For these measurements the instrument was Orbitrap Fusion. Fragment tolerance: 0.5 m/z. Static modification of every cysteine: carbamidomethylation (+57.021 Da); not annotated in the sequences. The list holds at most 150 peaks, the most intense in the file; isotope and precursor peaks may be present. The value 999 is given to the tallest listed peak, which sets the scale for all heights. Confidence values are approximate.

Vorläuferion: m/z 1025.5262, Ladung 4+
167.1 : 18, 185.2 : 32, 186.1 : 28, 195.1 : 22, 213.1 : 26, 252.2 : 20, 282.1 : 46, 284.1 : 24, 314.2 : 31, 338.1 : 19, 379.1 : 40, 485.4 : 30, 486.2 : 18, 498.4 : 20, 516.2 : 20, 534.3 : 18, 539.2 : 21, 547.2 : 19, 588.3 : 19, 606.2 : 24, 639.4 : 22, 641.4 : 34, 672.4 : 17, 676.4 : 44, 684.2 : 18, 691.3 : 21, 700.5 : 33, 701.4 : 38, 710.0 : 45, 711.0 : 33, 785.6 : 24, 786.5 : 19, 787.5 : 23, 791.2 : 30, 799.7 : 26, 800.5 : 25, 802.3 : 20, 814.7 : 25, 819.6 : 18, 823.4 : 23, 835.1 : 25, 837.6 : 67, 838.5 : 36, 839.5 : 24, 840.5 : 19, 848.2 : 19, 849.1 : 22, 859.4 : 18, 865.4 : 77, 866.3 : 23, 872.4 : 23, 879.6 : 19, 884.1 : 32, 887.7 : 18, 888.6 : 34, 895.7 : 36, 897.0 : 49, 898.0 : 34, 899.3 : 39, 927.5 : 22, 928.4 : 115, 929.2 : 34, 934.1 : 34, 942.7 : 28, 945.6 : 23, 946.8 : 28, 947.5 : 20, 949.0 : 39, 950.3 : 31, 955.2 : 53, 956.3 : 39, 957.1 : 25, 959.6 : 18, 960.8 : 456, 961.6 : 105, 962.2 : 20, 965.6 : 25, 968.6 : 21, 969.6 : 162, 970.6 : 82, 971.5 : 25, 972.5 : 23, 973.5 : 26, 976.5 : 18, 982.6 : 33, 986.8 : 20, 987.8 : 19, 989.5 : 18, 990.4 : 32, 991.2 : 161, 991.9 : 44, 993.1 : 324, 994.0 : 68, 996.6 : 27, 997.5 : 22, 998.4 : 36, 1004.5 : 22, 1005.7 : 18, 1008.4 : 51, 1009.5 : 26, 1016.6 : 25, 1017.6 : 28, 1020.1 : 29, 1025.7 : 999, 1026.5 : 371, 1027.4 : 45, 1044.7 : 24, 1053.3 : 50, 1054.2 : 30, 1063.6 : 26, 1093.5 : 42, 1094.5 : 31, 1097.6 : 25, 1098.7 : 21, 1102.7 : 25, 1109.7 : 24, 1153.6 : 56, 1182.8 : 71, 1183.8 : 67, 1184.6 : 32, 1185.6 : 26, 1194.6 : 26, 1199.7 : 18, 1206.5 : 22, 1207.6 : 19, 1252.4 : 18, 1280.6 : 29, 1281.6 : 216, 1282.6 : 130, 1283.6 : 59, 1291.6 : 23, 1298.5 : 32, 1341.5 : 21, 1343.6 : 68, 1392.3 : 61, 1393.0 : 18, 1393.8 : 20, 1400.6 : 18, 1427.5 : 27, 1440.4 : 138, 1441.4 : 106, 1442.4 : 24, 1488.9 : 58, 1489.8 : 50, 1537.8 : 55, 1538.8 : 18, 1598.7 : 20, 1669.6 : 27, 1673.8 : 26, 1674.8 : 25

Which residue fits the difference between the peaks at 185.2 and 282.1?
That is a gap of 96.9, so it matches proline (P) (residue mass 97.1).

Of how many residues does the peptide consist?
Its length is 40 residues.

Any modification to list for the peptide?
Yes. Mods: a heavy SILAC label on R40.

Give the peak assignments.
185.2  y1
282.1  y2
379.1  y3
676.4  y6
710.0  y13(2+)
837.6  y16(2+)
872.4  y8
928.4  y27(3+)
960.8  y28(3+)
969.6  y9
970.6  y9 isotope
991.2  y19(2+)
993.1  y29(3+)
1008.4  b10-H2O
1097.6  y10
1182.8  y23(2+)
1281.6  y12
1282.6  y12 isotope
1343.6  y26(2+)
1440.4  y28(2+)
1488.9  y29(2+)
1537.8  y30(2+)
1598.7  b16
1673.8  y16
1674.8  y16 isotope

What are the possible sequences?
GQTSYSTTSLPPPPPSHPASQPPLPASHPSQPPVPSLPPR(+10), high

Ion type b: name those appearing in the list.
b16.

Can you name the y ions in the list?
y1, y2, y3, y6, y8, y9, y10, y12, y13, y16, y19, y23, y26, y27, y28, y29 and y30.